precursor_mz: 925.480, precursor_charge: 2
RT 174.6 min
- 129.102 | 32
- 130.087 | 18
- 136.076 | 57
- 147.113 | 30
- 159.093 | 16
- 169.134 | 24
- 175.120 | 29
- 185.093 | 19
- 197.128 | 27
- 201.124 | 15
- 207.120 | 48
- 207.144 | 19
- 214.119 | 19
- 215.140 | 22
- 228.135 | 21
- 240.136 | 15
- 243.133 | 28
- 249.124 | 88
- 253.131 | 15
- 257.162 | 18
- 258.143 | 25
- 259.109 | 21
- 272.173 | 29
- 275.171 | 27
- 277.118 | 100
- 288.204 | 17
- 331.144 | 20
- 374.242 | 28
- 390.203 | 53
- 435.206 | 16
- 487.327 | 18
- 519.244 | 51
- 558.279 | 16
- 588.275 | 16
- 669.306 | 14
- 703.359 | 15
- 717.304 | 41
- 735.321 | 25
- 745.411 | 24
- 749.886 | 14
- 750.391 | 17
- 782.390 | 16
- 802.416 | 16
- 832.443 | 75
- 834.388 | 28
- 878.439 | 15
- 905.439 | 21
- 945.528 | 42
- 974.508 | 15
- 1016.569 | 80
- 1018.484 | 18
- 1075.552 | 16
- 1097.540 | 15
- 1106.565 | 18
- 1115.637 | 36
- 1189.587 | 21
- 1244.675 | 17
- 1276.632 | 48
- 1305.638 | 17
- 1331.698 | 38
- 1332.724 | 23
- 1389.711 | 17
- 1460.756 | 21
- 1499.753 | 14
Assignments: b2 277.12, a2 249.12, y9 1016.57, y7 832.44, immonium Y 136.08, b3 390.20, b4 519.24, y8 945.53, b6-18 717.30, y12 1331.70, y10 1115.64, y1-18 129.10, y1 147.11, y3 374.24, b7 834.39, internal LE 243.13, y2 275.17, y2-17 258.14, b6 735.32, y6 745.41, internal LE-28 215.14, b8 905.44, y13 1460.76, internal VQ 228.14, b2-18 259.11, y4 487.33, y2-18 257.16, y1-17 130.09, y11 1244.68, b5-18 588.28, internal IS 201.12
Peptide: [Acetyl]-AYLESEVAISEELVQK
Assignment confidence: very high
Modifications: acetylation on the N-terminus; Calculated mass: 1848.9357 Da; Bond coverage: 13 of 15; Source protein: Reticulon-4 (RTN4, Q9NQC3); Location: 1075-1090; Organism: Homo sapiens; Measured neutral mass: 1848.945 Da

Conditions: In terms of species, the sample is from Homo sapiens. Sample details: strain: OVISE; material: cultured cells; genotype: ARID1A mutant with tet-inducible wild-type ARID1A; treatment: doxycycline (ARID1A induction); dose: 1 µg/ml; time: 96 h; medium: RPMI 1640 with 10% fetal calf serum. The protease used was trypsin. Note that fragmentation was by HCD.